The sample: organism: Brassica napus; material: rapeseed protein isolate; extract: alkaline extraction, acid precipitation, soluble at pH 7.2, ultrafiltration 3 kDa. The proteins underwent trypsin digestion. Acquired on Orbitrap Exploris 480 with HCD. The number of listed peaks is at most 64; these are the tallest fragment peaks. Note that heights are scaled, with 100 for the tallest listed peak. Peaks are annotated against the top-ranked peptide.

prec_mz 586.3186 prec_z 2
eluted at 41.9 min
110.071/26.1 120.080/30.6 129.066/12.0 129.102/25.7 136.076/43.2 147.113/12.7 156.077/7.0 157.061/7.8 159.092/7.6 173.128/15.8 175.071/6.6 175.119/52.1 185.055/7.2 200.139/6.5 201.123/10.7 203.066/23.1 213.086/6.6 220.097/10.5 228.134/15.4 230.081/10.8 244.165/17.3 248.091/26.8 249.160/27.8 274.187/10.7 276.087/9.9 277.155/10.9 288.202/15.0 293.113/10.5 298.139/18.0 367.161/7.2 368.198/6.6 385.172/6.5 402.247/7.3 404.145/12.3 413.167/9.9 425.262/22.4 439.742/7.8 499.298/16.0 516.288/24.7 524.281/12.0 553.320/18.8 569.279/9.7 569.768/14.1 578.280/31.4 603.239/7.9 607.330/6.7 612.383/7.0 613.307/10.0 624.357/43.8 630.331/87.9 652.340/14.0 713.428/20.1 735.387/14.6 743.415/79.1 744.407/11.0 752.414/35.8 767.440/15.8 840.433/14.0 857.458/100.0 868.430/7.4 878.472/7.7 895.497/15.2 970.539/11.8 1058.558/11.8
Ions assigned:
175.119,y1 +R
274.187,y2 +V
499.298,y5 +GPA
612.383,y6 +L
713.428,y7 +T
Candidate sequences: {"EETVTLGPAVR": "fairly confident, 85%", "KQRENNNLR": "doubtful, 10%"}
Formula: C50H86N14O18
Calculated monoisotopic mass: 1170.6245 Da
Matched intensity: 9%
Neutral mass: 1170.623 Da
Probably mixed in: DSLNLNNQVR, charge 2, m/z 586.80; its peaks: b2 203.066, y3 402.247, y4 516.288, y5 630.331, y6 743.415, y7 857.458, y8 970.539